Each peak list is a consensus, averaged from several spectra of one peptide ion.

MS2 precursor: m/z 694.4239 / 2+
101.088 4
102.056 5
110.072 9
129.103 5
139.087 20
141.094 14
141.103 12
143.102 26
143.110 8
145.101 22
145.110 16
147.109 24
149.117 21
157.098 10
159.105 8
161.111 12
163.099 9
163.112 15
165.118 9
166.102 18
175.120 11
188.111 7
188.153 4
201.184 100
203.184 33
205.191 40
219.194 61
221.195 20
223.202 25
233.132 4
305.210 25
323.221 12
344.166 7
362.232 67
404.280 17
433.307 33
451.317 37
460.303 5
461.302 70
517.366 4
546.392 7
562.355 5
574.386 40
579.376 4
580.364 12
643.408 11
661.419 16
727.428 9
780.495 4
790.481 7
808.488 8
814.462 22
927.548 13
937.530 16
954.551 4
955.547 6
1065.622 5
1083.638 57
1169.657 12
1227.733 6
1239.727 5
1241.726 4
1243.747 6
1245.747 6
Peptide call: (+304.21)-GVISFEK(+304.21)
Estimated confidence: 0.99
Modifications: an iTRAQ 8-plex tag on the N-terminus and an iTRAQ 8-plex tag on K7; Formula: C50[13C]14H106N14[15N]2O17; Calculated mass: 1386.8332 Da; Residues the ladder does not order: none
Annotation:
451.317 → y1
580.364 → y2
727.428 → y3
814.462 → y4
927.548 → y5
362.232 → b1
461.302 → b2
574.386 → b3
661.419 → b4
808.488 → b5
937.530 → b6
562.355 → y2-H2O
643.408 → b4-H2O
790.481 → b5-H2O
433.307 → a2
546.392 → a3
780.495 → a5
102.056 → Imm-E
305.210 → cleaved tag

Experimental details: In terms of species, the sample is from Escherichia coli. Fragmentation by HCD.